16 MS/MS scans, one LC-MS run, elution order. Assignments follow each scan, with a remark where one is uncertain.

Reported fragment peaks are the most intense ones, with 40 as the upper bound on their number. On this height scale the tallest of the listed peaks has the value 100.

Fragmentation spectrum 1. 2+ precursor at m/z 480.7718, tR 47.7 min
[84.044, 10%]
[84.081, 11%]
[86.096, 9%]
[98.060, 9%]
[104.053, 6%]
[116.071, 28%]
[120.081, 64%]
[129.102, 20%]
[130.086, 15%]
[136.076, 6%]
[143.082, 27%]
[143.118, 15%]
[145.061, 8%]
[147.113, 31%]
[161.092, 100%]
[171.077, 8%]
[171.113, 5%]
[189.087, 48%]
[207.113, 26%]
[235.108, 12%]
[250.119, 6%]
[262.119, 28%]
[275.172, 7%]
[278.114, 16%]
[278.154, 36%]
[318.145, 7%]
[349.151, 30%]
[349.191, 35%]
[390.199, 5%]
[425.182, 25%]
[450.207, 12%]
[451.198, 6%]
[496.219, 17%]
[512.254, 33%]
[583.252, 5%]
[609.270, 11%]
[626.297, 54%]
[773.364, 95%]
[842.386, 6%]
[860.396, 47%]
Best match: GLTSVIN[Deamidated]QK
Confidence in the match: weak, 60%
Precursor neutral mass: 959.529 Da
Fragment matches: 84.044 -> Q-NH3 immonium, 84.081 -> K-NH3 immonium, 86.096 -> L/I immonium, 129.102 -> y1-H2O, 130.086 -> y1-NH3, 143.118 -> a2, 147.113 -> y1, 171.113 -> b2, 275.172 -> y2, 390.199 -> y3

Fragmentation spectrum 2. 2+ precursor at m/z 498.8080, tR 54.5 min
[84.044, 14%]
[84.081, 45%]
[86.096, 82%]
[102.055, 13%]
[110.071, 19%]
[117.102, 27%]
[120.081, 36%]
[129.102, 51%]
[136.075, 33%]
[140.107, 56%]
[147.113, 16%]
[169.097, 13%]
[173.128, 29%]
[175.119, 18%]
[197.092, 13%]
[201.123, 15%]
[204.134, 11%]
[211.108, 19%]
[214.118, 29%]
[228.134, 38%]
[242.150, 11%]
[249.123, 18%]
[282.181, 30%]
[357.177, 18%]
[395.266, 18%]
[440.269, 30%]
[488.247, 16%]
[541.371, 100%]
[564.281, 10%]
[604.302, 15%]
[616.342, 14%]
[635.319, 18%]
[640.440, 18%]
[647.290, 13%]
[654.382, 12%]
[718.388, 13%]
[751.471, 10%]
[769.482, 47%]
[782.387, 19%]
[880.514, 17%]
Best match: VQEVPK[Propionyl]LK
Confidence in the match: strong, 90%
Modified residues: propionylation on K6; Molecular formula: C46H81N11O13; Taxon: Homo sapiens; Precursor neutral mass: 995.601 Da; Stretches of unproven order: V1-Q2, P5-L7
Fragment matches: 84.044 -> E-H2O immonium, 84.081 -> K-NH3 immonium, 86.096 -> L/I immonium, 102.055 -> E immonium, 129.102 -> y1-H2O, 147.113 -> y1, 211.108 -> b2-NH3, 228.134 -> b2, 357.177 -> b3, 395.266 -> int(PK[Propionyl]L), 440.269 -> y7-H2O²⁺, 541.371 -> y4, 640.440 -> y5, 751.471 -> y6-H2O, 769.482 -> y6, 880.514 -> y7-NH3

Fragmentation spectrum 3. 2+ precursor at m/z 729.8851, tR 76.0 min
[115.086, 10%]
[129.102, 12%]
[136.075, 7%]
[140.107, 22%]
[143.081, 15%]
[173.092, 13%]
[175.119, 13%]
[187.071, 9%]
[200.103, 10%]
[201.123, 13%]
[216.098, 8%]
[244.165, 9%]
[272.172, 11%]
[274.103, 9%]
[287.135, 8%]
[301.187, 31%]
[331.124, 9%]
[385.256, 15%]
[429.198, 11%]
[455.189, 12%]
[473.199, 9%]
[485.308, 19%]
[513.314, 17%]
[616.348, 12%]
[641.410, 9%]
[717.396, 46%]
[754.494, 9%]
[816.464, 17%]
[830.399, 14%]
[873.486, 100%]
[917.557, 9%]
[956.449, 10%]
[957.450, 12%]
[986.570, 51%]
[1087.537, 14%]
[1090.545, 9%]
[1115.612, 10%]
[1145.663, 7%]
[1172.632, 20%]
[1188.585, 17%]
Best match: AAGSGELGVTMK[Propionyl]GPK
Confidence in the match: strong, 90%
Modified residues: propionylation on K12; Molecular formula: C62H107N17O21S; Taxon: Homo sapiens; Precursor neutral mass: 1457.756 Da; Stretches of unproven order: P14-K15
Fragment matches: 115.086 -> a2, 129.102 -> y1-H2O, 143.081 -> b2, 187.071 -> int(GE), 200.103 -> b3, 201.123 -> int(VT), 216.098 -> int(AGS), 244.165 -> y2, 274.103 -> int(SGE), 287.135 -> b4, 301.187 -> y3, 331.124 -> int(GSGE), 455.189 -> b6-H2O, 473.199 -> b6, 485.308 -> y4, 616.348 -> y5, 717.396 -> y6, 816.464 -> y7, 873.486 -> y8, 956.449 -> b11-H2O, 986.570 -> y9, 1115.612 -> y10, 1172.632 -> y11

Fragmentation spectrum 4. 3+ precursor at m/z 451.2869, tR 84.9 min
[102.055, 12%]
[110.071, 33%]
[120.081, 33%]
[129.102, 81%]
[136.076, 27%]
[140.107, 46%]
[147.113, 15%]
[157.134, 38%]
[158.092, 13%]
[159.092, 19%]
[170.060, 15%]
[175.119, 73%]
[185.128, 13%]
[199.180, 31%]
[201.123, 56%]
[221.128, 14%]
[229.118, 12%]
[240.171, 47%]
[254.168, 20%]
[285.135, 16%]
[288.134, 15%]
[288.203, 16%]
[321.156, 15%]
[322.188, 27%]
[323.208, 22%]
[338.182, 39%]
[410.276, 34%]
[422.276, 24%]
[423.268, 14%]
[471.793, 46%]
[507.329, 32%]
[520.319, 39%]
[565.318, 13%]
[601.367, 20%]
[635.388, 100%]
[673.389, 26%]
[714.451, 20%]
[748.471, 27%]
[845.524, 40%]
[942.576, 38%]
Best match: ALKPPPIK[Propionyl]LYR
Confidence in the match: strong, 85%
Modified residues: propionylation on K8; Molecular formula: C66H110N16O14; Taxon: Homo sapiens; Precursor neutral mass: 1350.839 Da; Stretches of unproven order: A1-L2, K8-L9
Fragment matches: 136.076 -> Y immonium, 157.134 -> a2, 158.092 -> y1-NH3, 175.119 -> y1, 185.128 -> b2, 254.168 -> b5²⁺, 321.156 -> y2-NH3, 323.208 -> int(KPP), 338.182 -> y2, 410.276 -> b4, 423.268 -> y6²⁺, 471.793 -> y7²⁺, 507.329 -> b5, 520.319 -> y8²⁺, 635.388 -> y4, 748.471 -> y5, 845.524 -> y6, 942.576 -> y7

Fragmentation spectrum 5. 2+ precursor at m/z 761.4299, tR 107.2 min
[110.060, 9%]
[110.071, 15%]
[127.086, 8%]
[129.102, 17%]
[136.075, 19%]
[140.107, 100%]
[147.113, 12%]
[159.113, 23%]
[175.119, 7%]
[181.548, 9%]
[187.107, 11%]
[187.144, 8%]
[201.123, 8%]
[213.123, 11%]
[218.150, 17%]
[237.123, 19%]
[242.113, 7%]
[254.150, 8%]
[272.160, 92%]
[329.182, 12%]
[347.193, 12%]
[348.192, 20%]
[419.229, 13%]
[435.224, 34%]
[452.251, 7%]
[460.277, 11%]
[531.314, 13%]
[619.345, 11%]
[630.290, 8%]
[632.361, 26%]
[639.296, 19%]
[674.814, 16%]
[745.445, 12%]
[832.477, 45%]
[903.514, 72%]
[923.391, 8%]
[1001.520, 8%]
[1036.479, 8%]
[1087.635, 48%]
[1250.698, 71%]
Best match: SK[Propionyl]YK[Propionyl]ASITALEAK
Confidence in the match: strong, 90%
Modified residues: propionylation on K2 and propionylation on K4; Molecular formula: C69H116N16O22; Taxon: Homo sapiens; Precursor neutral mass: 1520.845 Da; Stretches of unproven order: S1-K2
Fragment matches: 129.102 -> y1-H2O, 136.075 -> Y immonium, 147.113 -> y1, 201.123 -> y2-NH3, 218.150 -> y2, 254.150 -> b2-H2O, 272.160 -> b2, 329.182 -> y3-H2O, 347.193 -> y3, 348.192 -> int(K[Propionyl]Y), 419.229 -> int(YK[Propionyl]A), 435.224 -> b3, 460.277 -> y4, 531.314 -> y5, 619.345 -> b4, 632.361 -> y6, 745.445 -> y7, 832.477 -> y8, 903.514 -> y9, 1087.635 -> y10, 1250.698 -> y11

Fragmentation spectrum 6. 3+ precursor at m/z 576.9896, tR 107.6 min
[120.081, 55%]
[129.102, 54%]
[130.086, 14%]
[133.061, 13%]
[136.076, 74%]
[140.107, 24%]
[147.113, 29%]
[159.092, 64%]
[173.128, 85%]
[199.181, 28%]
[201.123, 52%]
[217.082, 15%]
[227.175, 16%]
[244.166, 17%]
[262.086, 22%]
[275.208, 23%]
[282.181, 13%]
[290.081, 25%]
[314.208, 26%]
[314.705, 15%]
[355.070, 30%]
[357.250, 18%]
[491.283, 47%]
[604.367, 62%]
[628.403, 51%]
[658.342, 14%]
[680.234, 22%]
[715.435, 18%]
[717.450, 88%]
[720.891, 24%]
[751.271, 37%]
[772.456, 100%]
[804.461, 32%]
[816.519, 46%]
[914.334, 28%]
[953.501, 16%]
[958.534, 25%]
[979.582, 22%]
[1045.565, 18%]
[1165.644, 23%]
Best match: TVIIEQSWGSPK[Propionyl]VTK
Confidence in the match: strong, 90%
Modified residues: propionylation on K12; Molecular formula: C79H129N19O24; Taxon: Homo sapiens; Precursor neutral mass: 1727.947 Da; Stretches of unproven order: T1-V2, I4-Q6, P11-T14
Fragment matches: 129.102 -> y1-H2O, 130.086 -> y1-NH3, 147.113 -> y1, 159.092 -> W immonium, 173.128 -> a2, 201.123 -> b2, 314.208 -> b3, 314.705 -> y5²⁺, 628.403 -> y5, 715.435 -> y6, 772.456 -> y7, 958.534 -> y8, 1045.565 -> y9

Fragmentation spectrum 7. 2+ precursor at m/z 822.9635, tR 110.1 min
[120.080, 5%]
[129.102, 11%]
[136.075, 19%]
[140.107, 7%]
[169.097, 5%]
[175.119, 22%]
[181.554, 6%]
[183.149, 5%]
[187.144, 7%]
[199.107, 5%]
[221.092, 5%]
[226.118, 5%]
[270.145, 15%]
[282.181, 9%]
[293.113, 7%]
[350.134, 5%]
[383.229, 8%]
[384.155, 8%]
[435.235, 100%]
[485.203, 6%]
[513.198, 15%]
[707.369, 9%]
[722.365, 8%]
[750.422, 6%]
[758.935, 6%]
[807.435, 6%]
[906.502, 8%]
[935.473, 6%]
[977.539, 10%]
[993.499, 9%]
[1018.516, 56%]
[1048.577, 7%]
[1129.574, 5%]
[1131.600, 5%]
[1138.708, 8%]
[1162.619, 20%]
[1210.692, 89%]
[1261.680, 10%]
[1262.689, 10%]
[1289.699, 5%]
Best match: TPALVNAAVTYSK[Propionyl]PR as its M+1 isotope
Confidence in the match: strong, 90%
Modified residues: propionylation on K13; Molecular formula: C74H122N20O22; Taxon: Homo sapiens; Precursor neutral mass: 1643.912 Da (M+1 peak); Stretches of unproven order: T1-P2, T10-P14
Fragment matches: 136.075 -> Y immonium, 175.119 -> y1, 199.107 -> b2, 270.145 -> b3, 282.181 -> int(PAL), 383.229 -> b4, 807.435 -> y6, 906.502 -> y7, 977.539 -> y8, 1048.577 -> y9, 1162.619 -> y10, 1261.680 -> y11, 1262.689 -> y11 isotope

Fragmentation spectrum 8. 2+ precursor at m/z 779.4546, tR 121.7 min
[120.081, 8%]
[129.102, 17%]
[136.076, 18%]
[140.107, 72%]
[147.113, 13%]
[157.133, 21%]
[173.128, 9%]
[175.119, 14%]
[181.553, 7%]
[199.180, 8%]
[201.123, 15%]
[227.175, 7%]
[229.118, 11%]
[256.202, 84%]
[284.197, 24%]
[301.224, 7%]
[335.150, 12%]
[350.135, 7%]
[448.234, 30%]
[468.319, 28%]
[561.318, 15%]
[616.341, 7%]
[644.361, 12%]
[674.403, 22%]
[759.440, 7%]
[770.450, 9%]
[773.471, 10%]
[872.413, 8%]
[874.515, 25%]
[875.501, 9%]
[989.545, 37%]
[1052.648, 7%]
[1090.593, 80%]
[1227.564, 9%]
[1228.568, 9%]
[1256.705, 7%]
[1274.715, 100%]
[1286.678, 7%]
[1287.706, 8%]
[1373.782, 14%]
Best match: K[Propionyl]VK[Propionyl]TDTVLILC[Carbamidomethyl]R
Confidence in the match: moderate, 80%
Other possibilities: [Propionyl]-KVK[Propionyl]TDTVLILC[Carbamidomethyl]R - very weak, 10%
The peaks do not settle the modification site.
Taxon: Homo sapiens; Precursor neutral mass: 1556.895 Da
Fragment matches for the first candidate: 157.133 -> a1, 173.128 -> int(TV-CO), 175.119 -> y1, 199.180 -> int(LI-CO), 201.123 -> int(TV), 227.175 -> int(LI), 256.202 -> a2, 284.197 -> b2, 335.150 -> y2, 448.234 -> y3, 468.319 -> b3, 561.318 -> y4, 674.403 -> y5, 770.450 -> precursor-H2O²⁺, 773.471 -> y6, 874.515 -> y7, 989.545 -> y8, 1090.593 -> y9, 1256.705 -> y10-H2O, 1274.715 -> y10, 1373.782 -> y11

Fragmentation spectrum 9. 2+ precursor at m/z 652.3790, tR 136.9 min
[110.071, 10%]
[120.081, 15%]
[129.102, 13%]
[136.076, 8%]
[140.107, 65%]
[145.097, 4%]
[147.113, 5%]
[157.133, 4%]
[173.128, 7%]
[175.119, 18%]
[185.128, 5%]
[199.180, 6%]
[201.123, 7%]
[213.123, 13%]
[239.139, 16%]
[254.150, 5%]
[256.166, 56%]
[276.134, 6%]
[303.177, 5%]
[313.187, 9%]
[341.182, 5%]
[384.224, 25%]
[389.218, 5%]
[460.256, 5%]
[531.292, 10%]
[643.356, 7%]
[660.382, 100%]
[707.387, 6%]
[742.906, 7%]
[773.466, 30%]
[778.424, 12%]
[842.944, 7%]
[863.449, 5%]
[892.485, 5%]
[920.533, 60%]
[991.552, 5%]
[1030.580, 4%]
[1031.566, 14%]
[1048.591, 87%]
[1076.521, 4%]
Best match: AK[Propionyl]QFLPFLQR
Confidence in the match: strong, 90%
Modified residues: propionylation on K2; Molecular formula: C63H98N16O14; Taxon: Homo sapiens; Precursor neutral mass: 1302.743 Da; Stretches of unproven order: A1-K2, P6-L8
Fragment matches: 120.081 -> F immonium, 175.119 -> y1, 239.139 -> b2-NH3, 256.166 -> b2, 276.134 -> int(QF), 303.177 -> y2, 313.187 -> int(K[Propionyl]Q), 384.224 -> b3, 389.218 -> int(QFL), 460.256 -> int(K[Propionyl]QF), 531.292 -> b4, 643.356 -> y5-NH3, 660.382 -> y5, 773.466 -> y6, 920.533 -> y7, 1031.566 -> y8-NH3, 1048.591 -> y8

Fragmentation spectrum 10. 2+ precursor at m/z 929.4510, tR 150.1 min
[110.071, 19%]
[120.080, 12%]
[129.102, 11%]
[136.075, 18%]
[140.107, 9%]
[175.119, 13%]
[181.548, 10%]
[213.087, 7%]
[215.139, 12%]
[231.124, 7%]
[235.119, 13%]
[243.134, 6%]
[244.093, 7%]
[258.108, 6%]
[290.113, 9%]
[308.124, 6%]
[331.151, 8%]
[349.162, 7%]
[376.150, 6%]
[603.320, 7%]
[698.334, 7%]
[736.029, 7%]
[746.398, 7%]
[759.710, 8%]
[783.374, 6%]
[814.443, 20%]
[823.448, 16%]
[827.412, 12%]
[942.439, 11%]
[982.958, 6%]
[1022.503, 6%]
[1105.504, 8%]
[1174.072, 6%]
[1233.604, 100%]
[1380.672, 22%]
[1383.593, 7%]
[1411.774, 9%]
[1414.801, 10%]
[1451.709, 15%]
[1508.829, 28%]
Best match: YGSVAFPNFEQGVACLR
Confidence in the match: strong, 90%
Modified residues: none; Molecular formula: C84H124N22O24S; Taxon: Homo sapiens; Precursor neutral mass: 1856.887 Da; Stretches of unproven order: Y1-S3, P7-N8, F9-E10, Q11-L16
Fragment matches: 120.080 -> F immonium, 136.075 -> Y immonium, 175.119 -> y1, 258.108 -> int(EQ), 290.113 -> b3-H2O, 308.124 -> b3, 746.398 -> y7, 1022.503 -> y9, 1233.604 -> y11, 1380.672 -> y12, 1451.709 -> y13

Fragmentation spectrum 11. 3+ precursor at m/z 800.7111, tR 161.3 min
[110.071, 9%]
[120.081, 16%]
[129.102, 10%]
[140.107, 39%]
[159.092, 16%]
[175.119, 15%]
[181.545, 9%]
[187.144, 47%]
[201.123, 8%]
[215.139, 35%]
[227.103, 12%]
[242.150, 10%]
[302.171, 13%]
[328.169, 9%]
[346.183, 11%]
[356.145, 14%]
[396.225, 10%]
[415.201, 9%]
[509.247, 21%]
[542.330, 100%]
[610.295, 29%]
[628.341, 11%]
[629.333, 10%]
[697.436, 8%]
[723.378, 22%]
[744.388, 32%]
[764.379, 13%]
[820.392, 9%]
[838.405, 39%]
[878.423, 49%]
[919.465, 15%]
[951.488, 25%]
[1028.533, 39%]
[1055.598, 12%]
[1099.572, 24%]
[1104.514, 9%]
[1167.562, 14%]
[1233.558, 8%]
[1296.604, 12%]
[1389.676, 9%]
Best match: [Propionyl]-KPGMFFNPEESELDLTYGNR
Confidence in the match: very weak, 35%
Other possibilities: K[Propionyl]PGMFFNPEESELDLTYGNR - very weak, 10%
The peaks do not settle the modification site.
Precursor neutral mass: 2399.111 Da
Fragment matches for the first candidate: 120.081 -> F immonium, 175.119 -> y1, 346.183 -> y3, 356.145 -> int(PEE), 509.247 -> y4, 610.295 -> y5, 723.378 -> y6, 764.379 -> b6, 820.392 -> y7-H2O, 838.405 -> y7, 878.423 -> b7, 951.488 -> y8, 1104.514 -> b9, 1167.562 -> y10, 1233.558 -> b10, 1296.604 -> y11

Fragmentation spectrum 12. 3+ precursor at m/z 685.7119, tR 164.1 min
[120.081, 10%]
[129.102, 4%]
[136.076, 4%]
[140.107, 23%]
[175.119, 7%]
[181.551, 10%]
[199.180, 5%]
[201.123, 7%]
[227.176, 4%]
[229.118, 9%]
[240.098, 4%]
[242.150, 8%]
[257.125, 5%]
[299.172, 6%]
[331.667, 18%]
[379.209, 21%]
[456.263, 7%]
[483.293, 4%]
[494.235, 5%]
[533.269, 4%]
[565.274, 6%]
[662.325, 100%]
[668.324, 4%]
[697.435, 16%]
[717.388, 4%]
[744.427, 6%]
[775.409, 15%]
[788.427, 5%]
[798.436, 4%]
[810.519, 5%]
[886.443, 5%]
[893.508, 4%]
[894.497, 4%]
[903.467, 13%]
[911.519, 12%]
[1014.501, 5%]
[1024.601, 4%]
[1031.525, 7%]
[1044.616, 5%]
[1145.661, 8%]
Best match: LDLSK[Propionyl]NK[Propionyl]LQQLPADFGR
Confidence in the match: strong, 85%
Modified residues: propionylation on K5 and propionylation on K7; Molecular formula: C92H151N25O28; Taxon: Homo sapiens; Precursor neutral mass: 2054.114 Da; Stretches of unproven order: L1-D2, L3-K7, F15-G16
Fragment matches: 120.081 -> F immonium, 175.119 -> y1, 201.123 -> a2, 229.118 -> b2, 242.150 -> int(LQ), 257.125 -> int(QQ), 299.172 -> int(K[Propionyl]N), 331.667 -> y6²⁺, 379.209 -> y3, 456.263 -> b7²⁺, 483.293 -> int(K[Propionyl]NK[Propionyl]), 494.235 -> y4, 565.274 -> y5, 662.325 -> y6, 775.409 -> y7, 886.443 -> y8-NH3, 893.508 -> b7-H2O, 894.497 -> b7-NH3, 903.467 -> y8, 911.519 -> b7, 1014.501 -> y9-NH3, 1024.601 -> b8, 1031.525 -> y9

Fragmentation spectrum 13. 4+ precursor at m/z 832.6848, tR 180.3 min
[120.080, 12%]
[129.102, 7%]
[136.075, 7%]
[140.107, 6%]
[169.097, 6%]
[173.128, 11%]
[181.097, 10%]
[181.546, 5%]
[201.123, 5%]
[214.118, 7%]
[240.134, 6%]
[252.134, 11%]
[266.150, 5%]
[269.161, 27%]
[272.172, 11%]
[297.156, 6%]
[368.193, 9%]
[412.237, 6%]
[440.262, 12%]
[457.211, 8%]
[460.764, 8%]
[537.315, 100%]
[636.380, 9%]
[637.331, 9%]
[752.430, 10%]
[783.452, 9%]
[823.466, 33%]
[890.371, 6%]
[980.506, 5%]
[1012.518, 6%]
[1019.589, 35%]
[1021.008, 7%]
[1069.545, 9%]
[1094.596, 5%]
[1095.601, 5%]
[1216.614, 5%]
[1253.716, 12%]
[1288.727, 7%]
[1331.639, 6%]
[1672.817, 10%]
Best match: no reliable match
Precursor neutral mass: 3326.710 Da

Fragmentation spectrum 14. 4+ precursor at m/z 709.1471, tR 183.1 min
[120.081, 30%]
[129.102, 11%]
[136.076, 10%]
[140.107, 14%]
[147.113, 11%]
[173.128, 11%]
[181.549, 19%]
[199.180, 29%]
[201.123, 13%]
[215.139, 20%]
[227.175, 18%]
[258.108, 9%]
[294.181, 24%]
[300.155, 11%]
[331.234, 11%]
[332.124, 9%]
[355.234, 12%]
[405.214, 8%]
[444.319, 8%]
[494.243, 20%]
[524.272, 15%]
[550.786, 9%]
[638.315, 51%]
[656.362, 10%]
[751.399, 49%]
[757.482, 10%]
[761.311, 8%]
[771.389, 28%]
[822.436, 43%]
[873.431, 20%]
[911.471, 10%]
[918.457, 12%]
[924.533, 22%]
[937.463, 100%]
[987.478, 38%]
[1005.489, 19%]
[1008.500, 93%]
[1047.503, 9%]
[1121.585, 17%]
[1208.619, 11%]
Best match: SKDDQVTVIGAGVTLHEALAAAELLK[Propionyl]K
Confidence in the match: weak, 40%
Precursor neutral mass: 2832.559 Da
Fragment matches: 129.102 -> y1-H2O, 147.113 -> y1, 331.234 -> y2, 444.319 -> y3, 757.482 -> y6, 873.431 -> b8, 911.471 -> b18²⁺, 924.533 -> y18²⁺

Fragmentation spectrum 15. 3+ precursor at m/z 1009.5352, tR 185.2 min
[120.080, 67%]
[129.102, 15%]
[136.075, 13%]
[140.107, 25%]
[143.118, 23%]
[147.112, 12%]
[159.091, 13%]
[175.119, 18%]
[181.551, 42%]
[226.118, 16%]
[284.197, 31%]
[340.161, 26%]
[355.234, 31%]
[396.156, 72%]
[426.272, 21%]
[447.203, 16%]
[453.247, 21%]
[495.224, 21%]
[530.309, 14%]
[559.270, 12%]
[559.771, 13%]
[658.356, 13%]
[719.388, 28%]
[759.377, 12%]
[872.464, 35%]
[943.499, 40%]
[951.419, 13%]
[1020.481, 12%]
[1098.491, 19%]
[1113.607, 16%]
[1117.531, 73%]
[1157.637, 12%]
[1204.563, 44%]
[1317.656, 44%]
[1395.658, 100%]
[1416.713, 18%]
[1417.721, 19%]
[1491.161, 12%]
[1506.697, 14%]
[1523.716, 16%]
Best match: VK[Propionyl]AAPYWITAPQNLVLSPGEDGTLIC[Carbamidomethyl]R as its M+1 isotope
Confidence in the match: weak, 40%
Precursor neutral mass: 3025.584 Da (M+1 peak)
Fragment matches: 136.075 -> Y immonium, 159.091 -> W immonium, 175.119 -> y1, 284.197 -> b2, 340.161 -> int(PQN), 355.234 -> b3, 426.272 -> b4, 447.203 -> int(PYW), 453.247 -> int(PQNL), 559.270 -> y10²⁺, 559.771 -> y10²⁺ isotope, 719.388 -> y6, 872.464 -> b7, 1020.481 -> y9, 1117.531 -> y10, 1157.637 -> b10, 1204.563 -> y11, 1317.656 -> y12, 1416.713 -> y13, 1417.721 -> b26-NH3²⁺

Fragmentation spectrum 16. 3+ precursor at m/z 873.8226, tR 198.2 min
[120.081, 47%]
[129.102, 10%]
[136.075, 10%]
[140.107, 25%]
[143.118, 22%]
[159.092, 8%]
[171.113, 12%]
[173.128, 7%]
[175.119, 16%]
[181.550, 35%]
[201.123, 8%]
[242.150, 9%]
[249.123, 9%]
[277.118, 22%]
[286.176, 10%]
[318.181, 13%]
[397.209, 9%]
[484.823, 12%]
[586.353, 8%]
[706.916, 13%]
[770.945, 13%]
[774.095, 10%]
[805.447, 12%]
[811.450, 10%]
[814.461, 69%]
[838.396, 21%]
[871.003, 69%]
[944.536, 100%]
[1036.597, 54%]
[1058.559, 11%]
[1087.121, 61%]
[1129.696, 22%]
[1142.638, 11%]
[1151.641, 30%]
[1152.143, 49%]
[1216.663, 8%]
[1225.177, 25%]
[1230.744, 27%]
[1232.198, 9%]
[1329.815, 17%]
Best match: GIFETK[Propionyl]FLSQIESDRLALLQVR
Confidence in the match: strong, 90%
Modified residues: propionylation on K6; Molecular formula: C119H195N31O35; Precursor neutral mass: 2618.446 Da; Stretches of unproven order: G1-I2, I11-D14, R15-V21
Fragment matches: 120.081 -> F immonium, 143.118 -> a2, 171.113 -> b2, 173.128 -> int(LS-CO), 175.119 -> y1, 201.123 -> int(LS), 242.150 -> int(QI), 249.123 -> int(FE-CO), 277.118 -> int(FE), 286.176 -> int(TK[Propionyl]), 318.181 -> b3, 484.823 -> y8²⁺, 706.916 -> y12²⁺, 770.945 -> y13²⁺, 814.461 -> y14²⁺, 871.003 -> y15²⁺, 944.536 -> y16²⁺, 1036.597 -> y17²⁺, 1087.121 -> y18²⁺, 1142.638 -> y19-H2O²⁺, 1151.641 -> y19²⁺, 1152.143 -> y19²⁺ isotope, 1216.663 -> y20-NH3²⁺, 1225.177 -> y20²⁺

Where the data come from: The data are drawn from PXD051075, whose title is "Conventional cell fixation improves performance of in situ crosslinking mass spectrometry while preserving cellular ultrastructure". The study's record names Escherichia coli and Homo sapiens. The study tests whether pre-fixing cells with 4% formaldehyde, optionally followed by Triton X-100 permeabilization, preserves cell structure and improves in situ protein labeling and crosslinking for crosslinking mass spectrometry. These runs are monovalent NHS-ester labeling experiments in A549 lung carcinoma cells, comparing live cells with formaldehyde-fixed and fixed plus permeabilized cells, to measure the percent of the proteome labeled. Sample conditions: strain: A549; material: cells; treatment: no fixation; dose: 1 mM labeling reagent; time: 30 min labeling; medium: Ham's F-12K with 10% FBS. Digestion was done with trypsin. Run on Orbitrap Eclipse, fragmented with HCD.